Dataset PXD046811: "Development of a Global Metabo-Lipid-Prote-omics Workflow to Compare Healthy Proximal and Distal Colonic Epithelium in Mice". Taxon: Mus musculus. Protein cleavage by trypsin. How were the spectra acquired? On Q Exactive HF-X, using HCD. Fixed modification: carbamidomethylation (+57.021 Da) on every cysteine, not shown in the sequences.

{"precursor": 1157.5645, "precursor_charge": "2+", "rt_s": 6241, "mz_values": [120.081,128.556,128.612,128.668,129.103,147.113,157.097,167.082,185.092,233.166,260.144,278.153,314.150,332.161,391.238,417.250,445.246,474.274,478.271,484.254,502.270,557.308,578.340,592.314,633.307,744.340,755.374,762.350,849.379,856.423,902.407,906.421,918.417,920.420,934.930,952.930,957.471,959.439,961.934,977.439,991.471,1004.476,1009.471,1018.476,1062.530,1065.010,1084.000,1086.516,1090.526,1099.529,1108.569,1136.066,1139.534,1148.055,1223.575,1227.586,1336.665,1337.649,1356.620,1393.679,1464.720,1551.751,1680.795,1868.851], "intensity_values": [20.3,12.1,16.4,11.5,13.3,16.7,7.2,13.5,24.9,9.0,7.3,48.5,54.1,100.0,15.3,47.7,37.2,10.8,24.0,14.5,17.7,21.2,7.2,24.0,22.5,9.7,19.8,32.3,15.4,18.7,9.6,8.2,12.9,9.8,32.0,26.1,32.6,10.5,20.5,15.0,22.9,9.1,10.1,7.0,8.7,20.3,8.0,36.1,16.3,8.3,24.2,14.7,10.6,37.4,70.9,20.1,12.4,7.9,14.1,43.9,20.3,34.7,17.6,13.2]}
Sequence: VNESTQNWHQLENIGNFIK(carb) (confidence 20%) / PSFFSVSPQDCQFALGGRGQK isolated at M+1 (confidence 20%) / (carb)-VNESTQNWHQLENIGNFIK (confidence 5%)
Peaks accounted for for the leading candidate: {"b8": 959.439, "b11 +HQL": 1337.649, "y18-NH3^2": 1099.529, "F immonium": 120.081}